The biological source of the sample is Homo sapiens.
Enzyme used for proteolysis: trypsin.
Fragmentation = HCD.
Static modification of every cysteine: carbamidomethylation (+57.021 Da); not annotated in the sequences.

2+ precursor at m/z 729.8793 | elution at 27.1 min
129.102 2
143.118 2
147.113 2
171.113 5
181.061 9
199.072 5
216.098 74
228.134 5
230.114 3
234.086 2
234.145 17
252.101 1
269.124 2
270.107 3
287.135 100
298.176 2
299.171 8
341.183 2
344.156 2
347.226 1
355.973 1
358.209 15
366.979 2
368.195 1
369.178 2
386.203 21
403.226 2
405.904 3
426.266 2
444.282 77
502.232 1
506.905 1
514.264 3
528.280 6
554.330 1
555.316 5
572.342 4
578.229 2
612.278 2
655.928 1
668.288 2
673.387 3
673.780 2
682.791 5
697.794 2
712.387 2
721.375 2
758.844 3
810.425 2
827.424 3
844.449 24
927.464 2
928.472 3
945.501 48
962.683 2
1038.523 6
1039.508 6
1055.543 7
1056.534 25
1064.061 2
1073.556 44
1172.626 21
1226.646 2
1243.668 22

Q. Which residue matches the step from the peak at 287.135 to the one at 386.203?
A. Gap 99.068: valine (V), residue mass 99.068.

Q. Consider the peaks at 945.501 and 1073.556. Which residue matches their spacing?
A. A gap of 128.055 fits glutamine (Q), residue mass 128.059.

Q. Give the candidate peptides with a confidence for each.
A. SQAVQTNGTQPLSK
Est. probability: 0.99

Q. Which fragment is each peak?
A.
* 129.102 = y1-H2O
* 143.118 = internal AV-CO
* 147.113 = y1
* 171.113 = internal AV
* 199.072 = b2-NH3
* 216.098 = b2
* 228.134 = internal VQ
* 230.114 = internal QT
* 234.145 = y2
* 269.124 = b3-H2O
* 270.107 = b3-NH3
* 287.135 = b3
* 298.176 = internal PLS
* 299.171 = internal QAV
* 344.156 = internal QTN
* 347.226 = y3
* 358.209 = a4
* 368.195 = b4-H2O
* 369.178 = b4-NH3
* 386.203 = b4
* 426.266 = y4-H2O
* 444.282 = y4
* 514.264 = b5
* 528.280 = y10-H2O 2+
* 554.330 = y5-H2O
* 555.316 = y5-NH3
* 572.342 = y5
* 673.387 = y6
* 721.375 = precursor-NH3 2+
* 827.424 = y8-NH3
* 844.449 = y8
* 928.472 = y9-NH3
* 945.501 = y9
* 1055.543 = y10-H2O
* 1056.534 = y10-NH3
* 1073.556 = y10
* 1172.626 = y11
* 1226.646 = y12-NH3
* 1243.668 = y12

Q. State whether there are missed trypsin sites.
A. None.

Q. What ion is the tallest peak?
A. m/z: 287.135 | Ion: b3 | Description: the first 3 residues (SQA), charge 1+